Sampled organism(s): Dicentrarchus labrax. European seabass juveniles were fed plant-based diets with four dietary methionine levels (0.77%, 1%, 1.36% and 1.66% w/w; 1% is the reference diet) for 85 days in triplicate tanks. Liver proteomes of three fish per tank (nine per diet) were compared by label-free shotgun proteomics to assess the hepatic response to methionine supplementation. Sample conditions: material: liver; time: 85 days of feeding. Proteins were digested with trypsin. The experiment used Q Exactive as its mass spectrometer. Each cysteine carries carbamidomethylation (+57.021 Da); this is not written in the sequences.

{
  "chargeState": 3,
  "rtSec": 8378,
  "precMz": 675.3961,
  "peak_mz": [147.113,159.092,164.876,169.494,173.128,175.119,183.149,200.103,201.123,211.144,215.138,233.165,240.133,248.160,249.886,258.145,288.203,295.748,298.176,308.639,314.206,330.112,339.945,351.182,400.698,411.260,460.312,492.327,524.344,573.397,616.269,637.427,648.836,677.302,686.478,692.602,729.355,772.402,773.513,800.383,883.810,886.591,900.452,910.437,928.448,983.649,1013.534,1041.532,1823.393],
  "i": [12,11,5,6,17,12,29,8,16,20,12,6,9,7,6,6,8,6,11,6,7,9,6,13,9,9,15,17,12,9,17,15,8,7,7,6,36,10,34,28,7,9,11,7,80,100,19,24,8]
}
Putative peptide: ERENSLAQLPLSLLLVTK [99%]
Modifications: none | Elemental formula: C90H158N24O28 | Calculated monoisotopic mass: 2023.1677 Da | Bond coverage: 12 of 17 | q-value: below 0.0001 | Source protein: Rho GTPase-activating protein 35 (arhgap35a, A0A8C4GEF6) | Protein's organism: Dicentrarchus labrax | Observed mass: 2023.166 Da | Stretches of unproven order: E1-S5, L15-V16
What each peak is:
- 983.65: y9
- 928.45: b8
- 729.36: b6
- 773.51: y7
- 183.15: int LP-28
- 800.38: b7
- 1041.53: b9
- 211.14: int LP
- 1013.53: a9
- 492.33: y9^2
- 616.27: b5
- 173.13: int SL-28
- 201.12: int SL
- 637.43: int PLSLLL
- 460.31: y4
- 147.11: y1
- 524.34: int PLSLL
- 900.45: a8
- 298.18: int PLS
- 886.59: y8
- 411.26: int LPLS
- 400.70: b7^2
- 573.40: y5
- 200.10: int AQ
- 314.21: int LSL
- 248.16: y2
- 910.44: b8-18
- 686.48: y6
- 308.64: b5^2